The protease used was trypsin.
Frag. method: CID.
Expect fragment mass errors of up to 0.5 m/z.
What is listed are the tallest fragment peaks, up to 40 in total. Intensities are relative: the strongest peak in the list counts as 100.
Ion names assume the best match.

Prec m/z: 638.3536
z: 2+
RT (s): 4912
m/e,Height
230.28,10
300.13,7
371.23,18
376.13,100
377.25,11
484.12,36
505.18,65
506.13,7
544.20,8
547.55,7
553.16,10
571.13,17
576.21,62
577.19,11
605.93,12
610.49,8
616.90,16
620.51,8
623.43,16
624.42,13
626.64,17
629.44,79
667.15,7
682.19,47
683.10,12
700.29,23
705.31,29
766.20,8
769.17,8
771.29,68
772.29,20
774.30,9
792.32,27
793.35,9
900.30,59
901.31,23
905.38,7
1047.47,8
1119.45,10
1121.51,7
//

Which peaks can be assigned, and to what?
b3 at 300.13, b4 at 371.23, y1 at 376.13, y1 13C at 377.25, b5 at 484.12, y2 at 505.18, y2 13C at 506.13, b6-H2O at 553.16, b6 at 571.13, y3 at 576.21, y3 13C at 577.19, parent-H2O²⁺ at 629.44, b7-H2O at 682.19, b7-H2O 13C at 683.10, b7 at 700.29, y4 at 705.31, b8 at 771.29, b8 13C at 772.29, y5-H2O at 774.30, y5 at 792.32, y5 13C at 793.35, b9 at 900.30, b9 13C at 901.31, y6 at 905.38

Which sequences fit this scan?
[Acetyl]-ASVALSEAEK[TMT6plex]
Est. probability: 0.99
Competing matches: -

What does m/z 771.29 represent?
Identity of m/z 771.29: b8 - the first 8 residues (ASVALSEA), charge 1+.

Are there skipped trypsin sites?
Zero missed sites.